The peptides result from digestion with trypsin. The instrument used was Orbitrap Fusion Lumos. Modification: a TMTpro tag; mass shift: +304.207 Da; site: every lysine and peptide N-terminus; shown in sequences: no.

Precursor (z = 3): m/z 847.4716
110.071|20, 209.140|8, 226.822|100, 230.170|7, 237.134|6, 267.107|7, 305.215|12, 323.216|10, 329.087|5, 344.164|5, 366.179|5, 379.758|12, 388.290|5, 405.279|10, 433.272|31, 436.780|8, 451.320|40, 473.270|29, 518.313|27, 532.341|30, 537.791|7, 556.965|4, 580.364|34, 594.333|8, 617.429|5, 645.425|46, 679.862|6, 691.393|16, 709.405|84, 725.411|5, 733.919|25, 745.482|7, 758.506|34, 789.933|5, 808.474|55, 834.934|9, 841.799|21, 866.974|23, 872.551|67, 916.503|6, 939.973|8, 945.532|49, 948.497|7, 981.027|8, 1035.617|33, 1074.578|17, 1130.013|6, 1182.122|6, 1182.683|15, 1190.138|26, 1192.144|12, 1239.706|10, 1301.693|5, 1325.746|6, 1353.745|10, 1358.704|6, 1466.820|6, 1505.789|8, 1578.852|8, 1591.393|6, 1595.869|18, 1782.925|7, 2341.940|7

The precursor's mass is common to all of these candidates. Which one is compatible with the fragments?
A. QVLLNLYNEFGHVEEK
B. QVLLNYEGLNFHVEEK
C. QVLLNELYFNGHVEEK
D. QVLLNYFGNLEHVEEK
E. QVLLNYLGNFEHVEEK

Option D: QVLLNYFGNLEHVEEK. In terms of matched b and y ions, the counts are 18 for A, 20 for B, 18 for C, 28 for D and 23 for E.

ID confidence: 0.99
Fragment matches: imm H 110.071; HV-28 internal 209.140; HV internal 237.134; EH internal 267.107; tag ion 305.215; EHV internal 366.179; a1 405.279; b1 433.272; y1 451.320; y5^2 473.270; b2 532.341; y6^2 537.791; y2 580.364; y7^2 594.333; a3 617.429; b3 645.425; y9^2 679.862; y3-18 691.393; y3 709.405; b4 758.506; y4 808.474; y11^2 834.934; parent-17^3 841.799; b12^2 866.974; b5 872.551; b13^2 916.503; y13-17^2 939.973; y5 945.532; y13^2 948.497; b14^2 981.027; b6 1035.617; y6 1074.578; b7 1182.683; b8 1239.706; y8 1301.693; a9 1325.746; b9 1353.745; b10 1466.820; y10 1505.789; b11-17 1578.852; b11 1595.869